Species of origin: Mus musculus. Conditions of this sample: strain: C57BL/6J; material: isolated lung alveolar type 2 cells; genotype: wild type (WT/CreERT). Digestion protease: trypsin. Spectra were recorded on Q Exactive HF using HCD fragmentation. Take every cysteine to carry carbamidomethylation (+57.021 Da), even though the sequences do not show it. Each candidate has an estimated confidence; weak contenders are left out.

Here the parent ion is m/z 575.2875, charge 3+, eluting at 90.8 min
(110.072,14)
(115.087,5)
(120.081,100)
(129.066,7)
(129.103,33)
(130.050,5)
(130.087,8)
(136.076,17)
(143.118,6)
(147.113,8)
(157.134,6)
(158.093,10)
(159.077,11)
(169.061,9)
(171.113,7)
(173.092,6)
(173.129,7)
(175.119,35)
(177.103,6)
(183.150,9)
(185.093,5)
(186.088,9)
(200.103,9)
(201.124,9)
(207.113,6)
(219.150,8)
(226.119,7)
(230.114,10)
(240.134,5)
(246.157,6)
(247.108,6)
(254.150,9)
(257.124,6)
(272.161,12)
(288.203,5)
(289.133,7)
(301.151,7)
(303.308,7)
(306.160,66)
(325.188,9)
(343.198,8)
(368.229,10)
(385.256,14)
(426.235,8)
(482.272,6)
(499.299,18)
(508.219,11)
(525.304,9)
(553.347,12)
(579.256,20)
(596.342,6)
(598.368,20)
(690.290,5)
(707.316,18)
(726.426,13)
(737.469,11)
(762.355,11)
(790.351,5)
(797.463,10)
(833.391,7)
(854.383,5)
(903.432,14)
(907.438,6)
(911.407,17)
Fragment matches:
m/z 175.12: y1
m/z 306.16: y2
m/z 508.22: y4
m/z 579.26: y5
m/z 707.32: y6
m/z 854.38: y7
m/z 911.41: y8
m/z 159.08: b2
m/z 272.16: b3
m/z 343.20: b4
m/z 158.09: y1-NH3
m/z 289.13: y2-NH3
m/z 690.29: y6-NH3
m/z 254.15: b3-H2O
m/z 325.19: b4-H2O
m/z 426.24: b5-H2O
m/z 525.30: b6-H2O
m/z 596.34: b7-H2O
m/z 143.12: GL-CO internal
m/z 171.11: GL internal
m/z 173.09: AT internal
m/z 173.13: TV-CO internal
m/z 186.09: QG internal
m/z 200.10: AQ internal
m/z 201.12: TV internal
m/z 257.12: AQG internal
m/z 120.08: imm. F
Candidate: TGLATVAAQGFQASDMR (0.99)
Modifications: none; Elemental formula: C72H118N22O25S; Calculated monoisotopic mass: 1722.8359 Da; Mass error: +2.8 ppm; Matched intensity: 54%; Bonds covered: 10 of 16; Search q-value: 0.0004; Neutral mass: 1722.841 Da; Order not fixed by the main ion series: T1-G2, T5-Q9, S14-D15
Probable co-eluting peptide: SAAAIALPPIAR, 2+, precursor 575.85. Ions: b3 230.11, y2 246.16, b4 301.15, y5 553.35, y7 737.47